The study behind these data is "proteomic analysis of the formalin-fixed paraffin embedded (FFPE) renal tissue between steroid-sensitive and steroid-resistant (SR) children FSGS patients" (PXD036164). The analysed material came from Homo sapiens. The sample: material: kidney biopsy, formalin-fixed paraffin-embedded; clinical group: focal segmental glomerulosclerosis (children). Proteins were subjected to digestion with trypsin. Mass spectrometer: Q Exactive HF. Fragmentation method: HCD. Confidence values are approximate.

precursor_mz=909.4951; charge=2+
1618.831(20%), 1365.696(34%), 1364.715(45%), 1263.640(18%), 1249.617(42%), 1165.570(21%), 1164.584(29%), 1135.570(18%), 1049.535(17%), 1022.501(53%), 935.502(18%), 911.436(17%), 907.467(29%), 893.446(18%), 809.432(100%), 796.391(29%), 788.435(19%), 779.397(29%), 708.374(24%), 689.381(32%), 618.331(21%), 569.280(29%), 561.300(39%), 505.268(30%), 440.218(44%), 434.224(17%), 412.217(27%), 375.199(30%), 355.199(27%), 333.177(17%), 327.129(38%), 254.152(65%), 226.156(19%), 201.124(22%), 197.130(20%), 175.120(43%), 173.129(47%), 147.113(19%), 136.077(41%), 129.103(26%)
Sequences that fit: {"TVPK[+27.9949]TVDNFVALATGEK": 0.90}
Chemical formula: C81H132N20O27
Precursor error: +10.2 ppm
Share of listed intensity explained: 36%
Backbone bonds with an ion: 10 of 16
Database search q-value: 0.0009
Protein: Peptidyl-prolyl cis-trans isomerase B (PPIB, P23284)
Taxon: Homo sapiens
Order not shown by the fragments: T1-V2, P3-K4, D7-N8, F9-V10, A11-L12, G15-E16
Interpreted peaks: 147.113 [y1], 333.177 [y3], 434.224 [y4], 505.268 [y5], 689.381 [y7], 935.502 [y9], 1164.584 [y11], 1263.640 [y12], 1364.715 [y13], 809.432 [y15++], 201.124 [b2], 129.103 [y1-H2O], 173.129 [a2], 355.199 [int. PK[+27.9949]T]